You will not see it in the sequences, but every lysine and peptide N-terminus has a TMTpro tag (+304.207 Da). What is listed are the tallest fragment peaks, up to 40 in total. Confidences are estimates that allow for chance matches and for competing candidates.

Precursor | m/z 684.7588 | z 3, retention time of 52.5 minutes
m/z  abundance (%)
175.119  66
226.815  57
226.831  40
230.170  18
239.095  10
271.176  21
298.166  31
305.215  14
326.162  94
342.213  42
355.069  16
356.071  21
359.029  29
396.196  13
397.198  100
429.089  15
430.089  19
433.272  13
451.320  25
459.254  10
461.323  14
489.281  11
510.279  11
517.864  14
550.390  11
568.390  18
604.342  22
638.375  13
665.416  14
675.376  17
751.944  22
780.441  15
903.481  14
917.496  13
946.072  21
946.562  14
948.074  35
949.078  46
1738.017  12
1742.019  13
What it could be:
1. KALLTHDDVK (prob. 99%)
Modifications: only the fixed ones; Monoisotopic mass: 2051.2561 Da; Precursor mass error: -0.7 ppm; Backbone bonds with an ion: 7 of 9; Observed mass: 2051.255 Da; Order taken from the database: K1-L3
Matched peaks: 305.215 -> intact tag, 451.320 -> y1, 459.254 -> y5²⁺, 461.323 -> b3²⁺, 517.864 -> b4²⁺, 550.390 -> y2, 568.390 -> b5²⁺, 665.416 -> y3, 751.944 -> b8²⁺, 780.441 -> y4, 917.496 -> y5

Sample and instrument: Protease: trypsin. The spectra were recorded on Orbitrap Fusion Lumos.